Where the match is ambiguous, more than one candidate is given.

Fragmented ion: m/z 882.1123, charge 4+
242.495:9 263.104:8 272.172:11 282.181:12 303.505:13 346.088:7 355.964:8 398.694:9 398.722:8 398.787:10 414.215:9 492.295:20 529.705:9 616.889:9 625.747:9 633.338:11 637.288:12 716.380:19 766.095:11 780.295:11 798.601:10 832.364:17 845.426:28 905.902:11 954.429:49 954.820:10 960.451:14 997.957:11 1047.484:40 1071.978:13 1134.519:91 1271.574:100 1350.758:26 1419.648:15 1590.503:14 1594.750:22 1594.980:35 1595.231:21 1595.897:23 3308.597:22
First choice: GLFDDDDGDDDGFFSPFGGMFHSSDESHGFIR (prob. 90%)
PTMs: none; Elemental formula: C155H205N39O55S; Precursor error: +1.0 ppm; Matched intensity: 53%; Bond coverage: 10 of 31; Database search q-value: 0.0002; Organism: Schistosoma mansoni; Measured neutral mass: 3524.420 Da; Stretches of unproven order: G1-S15, G18-F21, S27-H28, G29-R32
Labelled peaks:
ion	m/z
y11	1271.574
y10	1134.519
y17(2+)	954.429
y9	1047.484
y7	845.426
y4	492.295
y6	716.380
y15(2+)	832.364
y8	960.451
y16(2+)	905.902
y7-H2O(2+)	414.215
internal FD	263.104
internal DDD	346.088

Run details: The sample under study is from Schistosoma mansoni. Sample conditions: material: esophageal fragment; time: adult, 45 days after mouse infection. Proteins were proteolysed with trypsin.